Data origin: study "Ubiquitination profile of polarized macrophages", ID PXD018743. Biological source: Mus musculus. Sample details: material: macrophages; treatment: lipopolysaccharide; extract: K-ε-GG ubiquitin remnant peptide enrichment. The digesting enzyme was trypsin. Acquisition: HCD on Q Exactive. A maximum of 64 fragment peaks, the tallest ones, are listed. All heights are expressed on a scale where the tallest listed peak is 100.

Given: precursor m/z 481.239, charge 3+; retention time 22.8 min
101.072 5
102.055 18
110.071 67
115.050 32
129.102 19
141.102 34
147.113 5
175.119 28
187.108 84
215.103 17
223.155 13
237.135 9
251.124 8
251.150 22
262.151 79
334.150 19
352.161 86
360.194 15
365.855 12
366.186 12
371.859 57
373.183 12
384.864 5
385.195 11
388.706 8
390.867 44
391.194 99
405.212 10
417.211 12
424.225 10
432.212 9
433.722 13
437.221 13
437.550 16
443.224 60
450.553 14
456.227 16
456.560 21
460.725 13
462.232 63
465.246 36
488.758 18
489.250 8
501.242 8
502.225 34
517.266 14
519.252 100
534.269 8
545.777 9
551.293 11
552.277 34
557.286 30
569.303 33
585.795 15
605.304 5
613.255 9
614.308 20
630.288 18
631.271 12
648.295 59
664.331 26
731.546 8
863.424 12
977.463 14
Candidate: DVHLSK[GG]EQESR
ID confidence: 99%
Modified residues: a diglycine remnant of ubiquitin on K6
Molecular formula: C58H96N20O23
Calculated mass: 1440.6957 Da
Matched intensity: 61%
Backbone bonds with an ion: 9 of 10
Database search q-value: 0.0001
From protein: Protein polybromo-1 (Pbrm1, Q8BSQ9)
Neutral mass: 1440.695 Da
Order taken from the database: D1-V2
Annotation: 101.07 (imm(Q)), 102.06 (imm(E)), 110.07 (imm(H)), 175.12 (y(1)+), 187.11 (a(2)+), 215.10 (b(2)+), 223.16 (internal-HL-CO), 237.14 (internal-VH), 251.12 (y(4)-H2O++), 251.15 (internal-HL), 262.15 (y(2)+), 334.15 (b(3)-H2O+), 352.16 (b(3)+), 373.18 (y(3)-H2O+), 388.71 (b(6)-H2O++), 391.19 (y(3)+), 462.23 (b(7)++), 465.25 (b(4)+), 501.24 (y(4)-H2O+), 502.23 (y(4)-NH3+), 519.25 (y(4)+), 534.27 (b(5)-H2O+), 545.78 (y(8)++), 552.28 (b(5)+), 605.30 (y(9)-H2O++), 614.31 (y(9)++), 630.29 (y(5)-H2O+), 631.27 (y(5)-NH3+), 648.30 (y(5)+), 977.46 (y(7)+)